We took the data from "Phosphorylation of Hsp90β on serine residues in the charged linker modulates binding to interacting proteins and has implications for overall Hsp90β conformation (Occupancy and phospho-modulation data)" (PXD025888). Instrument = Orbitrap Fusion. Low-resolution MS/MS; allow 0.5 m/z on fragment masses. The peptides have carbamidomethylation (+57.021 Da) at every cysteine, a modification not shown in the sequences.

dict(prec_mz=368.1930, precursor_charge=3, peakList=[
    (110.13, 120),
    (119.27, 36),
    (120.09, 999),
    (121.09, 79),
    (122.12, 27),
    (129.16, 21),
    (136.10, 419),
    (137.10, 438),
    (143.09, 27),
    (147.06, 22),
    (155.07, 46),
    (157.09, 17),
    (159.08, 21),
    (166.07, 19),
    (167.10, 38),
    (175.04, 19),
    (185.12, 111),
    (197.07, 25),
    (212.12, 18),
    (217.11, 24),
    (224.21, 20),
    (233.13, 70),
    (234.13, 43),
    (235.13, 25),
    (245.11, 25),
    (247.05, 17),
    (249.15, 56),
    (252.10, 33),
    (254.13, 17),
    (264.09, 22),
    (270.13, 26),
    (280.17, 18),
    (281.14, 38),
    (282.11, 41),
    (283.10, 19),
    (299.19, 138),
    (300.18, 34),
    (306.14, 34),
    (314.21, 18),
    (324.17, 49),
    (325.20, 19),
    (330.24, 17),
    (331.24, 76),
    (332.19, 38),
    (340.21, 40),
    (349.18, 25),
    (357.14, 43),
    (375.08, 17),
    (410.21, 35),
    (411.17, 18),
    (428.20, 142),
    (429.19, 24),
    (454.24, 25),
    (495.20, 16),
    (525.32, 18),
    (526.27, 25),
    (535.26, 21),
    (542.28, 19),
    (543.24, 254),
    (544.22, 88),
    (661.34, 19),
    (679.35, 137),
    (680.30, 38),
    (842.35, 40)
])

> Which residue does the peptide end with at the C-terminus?
Arginine (R).

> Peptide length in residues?
It has 8 residues.

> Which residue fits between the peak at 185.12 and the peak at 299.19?
The step is 114.07; asparagine (N) has residue mass 114.04 and matches it.

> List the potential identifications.
1. FLYK(+8.01)DENR(+10.01)	0.99

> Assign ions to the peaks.
ion	m/z
imm. F	120.09
imm. Y	136.10
y1-H2O	167.10
y1	185.12
a2	233.13
y2-NH3	282.11
y2	299.19
y5²⁺	340.21
y3-H2O	410.21
y3	428.20
y3 isotope	429.19
y4	543.24
y4 isotope	544.22
y5	679.35
y5 isotope	680.30
y6	842.35

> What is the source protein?
RNA-binding protein 12B (RBM12B, Q8IXT5), residues 316 to 323.

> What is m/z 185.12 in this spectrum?
The ion at m/z 185.12 is y1, corresponding to the last residue (R), charge 1+.